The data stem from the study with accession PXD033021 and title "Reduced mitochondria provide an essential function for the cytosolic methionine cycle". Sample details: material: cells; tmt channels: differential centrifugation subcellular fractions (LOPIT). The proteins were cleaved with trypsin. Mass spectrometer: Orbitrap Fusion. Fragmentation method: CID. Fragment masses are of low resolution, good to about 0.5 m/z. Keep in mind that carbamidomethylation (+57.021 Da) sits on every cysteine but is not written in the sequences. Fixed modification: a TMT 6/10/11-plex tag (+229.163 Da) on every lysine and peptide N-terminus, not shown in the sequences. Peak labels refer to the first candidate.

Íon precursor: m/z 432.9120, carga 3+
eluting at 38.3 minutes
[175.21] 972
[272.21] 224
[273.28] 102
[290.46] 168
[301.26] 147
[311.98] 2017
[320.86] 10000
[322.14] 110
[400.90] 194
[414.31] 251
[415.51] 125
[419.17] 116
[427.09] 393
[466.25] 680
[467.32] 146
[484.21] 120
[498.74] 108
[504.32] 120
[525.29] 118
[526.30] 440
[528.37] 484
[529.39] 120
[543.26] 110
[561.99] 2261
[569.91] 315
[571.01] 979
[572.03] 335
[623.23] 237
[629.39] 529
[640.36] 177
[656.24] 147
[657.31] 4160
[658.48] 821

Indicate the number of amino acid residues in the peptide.
Residues: 9.

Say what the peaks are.
175.21 = y_1, 320.86 = y_5²⁺, 414.31 = b_2, 528.37 = b_3, 657.31 = b_4, 561.99 = b_8²⁺, 526.30 = y_4-NH3, 311.98 = y_5-H2O²⁺, 427.09 = p-H2O³⁺, 529.39 = b_3+i, 658.48 = b_4+i

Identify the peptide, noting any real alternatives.
ALNEPPRDR, confident, 99%

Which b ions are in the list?
b2, b3, b4 and b8.

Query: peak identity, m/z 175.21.
The ion at m/z 175.21 is y_1, corresponding to the last residue (R), charge 1+.

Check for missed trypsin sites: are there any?
1 altogether: after R7.